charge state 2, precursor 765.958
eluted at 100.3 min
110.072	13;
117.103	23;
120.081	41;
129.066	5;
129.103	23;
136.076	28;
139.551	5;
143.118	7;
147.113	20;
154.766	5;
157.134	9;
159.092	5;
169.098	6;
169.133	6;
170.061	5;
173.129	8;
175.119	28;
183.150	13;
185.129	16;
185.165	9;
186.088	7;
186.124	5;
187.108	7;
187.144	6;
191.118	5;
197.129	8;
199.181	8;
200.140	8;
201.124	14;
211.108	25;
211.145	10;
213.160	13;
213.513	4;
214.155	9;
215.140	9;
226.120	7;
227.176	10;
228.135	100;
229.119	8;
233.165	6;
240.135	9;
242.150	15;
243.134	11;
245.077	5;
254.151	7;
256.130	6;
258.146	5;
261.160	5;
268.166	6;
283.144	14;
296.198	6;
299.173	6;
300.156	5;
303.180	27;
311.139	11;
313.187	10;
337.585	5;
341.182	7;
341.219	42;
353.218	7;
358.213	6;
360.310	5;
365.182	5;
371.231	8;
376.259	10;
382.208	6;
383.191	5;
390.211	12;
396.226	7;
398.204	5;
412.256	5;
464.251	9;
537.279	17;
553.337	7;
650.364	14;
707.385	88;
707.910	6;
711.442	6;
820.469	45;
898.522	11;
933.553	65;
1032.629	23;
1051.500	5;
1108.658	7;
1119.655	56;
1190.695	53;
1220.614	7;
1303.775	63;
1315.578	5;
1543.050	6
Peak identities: 175.119: y1 +R; 303.180: y2 +Q; 390.211: y3 +S; 537.279: y4 +F; 650.364: y5 +I; 707.385: y6 +G; 820.469: y7 +L; 933.553: y8 +L; 1032.629: y9 +V; 1119.655: y10 +S; 1190.695: y11 +A; 1303.775: y12 +L; 228.135: b2 +VQ; 341.219: b3 +L; 412.256: b4 +A; 711.442: b7 +SVL; 707.910: y13-NH3²⁺; 211.108: b2-NH3; 200.140: a2; 157.134: internal LA-CO; 169.098: internal SV-H2O; 185.129: internal LA; 185.165: internal VL-CO; 187.108: internal SV; 199.181: internal LL-CO; 213.160: internal VL; 214.155: internal QL-CO; 227.176: internal LL; 233.165: internal IF-CO; 240.135: internal ASV-H2O; 242.150: internal QL; 258.146: internal ASV; 261.160: internal IF; 313.187: internal QLA; 371.231: internal LASV; 120.081: imm. F
Match: VQLASVLLGIFSQR
Reliability: 0.99
Theoretical neutral mass: 1529.8930 Da | Intensity explained: 66% | Backbone bonds with an ion: 12 of 13 | Observed mass: 1529.901 Da | Residues the ladder does not order: V1-Q2

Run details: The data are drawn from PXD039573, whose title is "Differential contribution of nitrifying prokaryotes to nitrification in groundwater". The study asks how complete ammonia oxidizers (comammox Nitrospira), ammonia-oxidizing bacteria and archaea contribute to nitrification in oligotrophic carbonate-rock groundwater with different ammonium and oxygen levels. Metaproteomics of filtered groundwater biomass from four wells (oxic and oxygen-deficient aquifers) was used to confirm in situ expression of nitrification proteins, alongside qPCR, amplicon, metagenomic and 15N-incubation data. Sample conditions: material: groundwater filter biomass (0.2 µm); setting: karstic carbonate rock aquifer groundwater; extract: phenol-chloroform protein extract, in-gel tryptic digest. The digesting enzyme was trypsin. The instrument was Q Exactive HF, and the fragmentation method was HCD.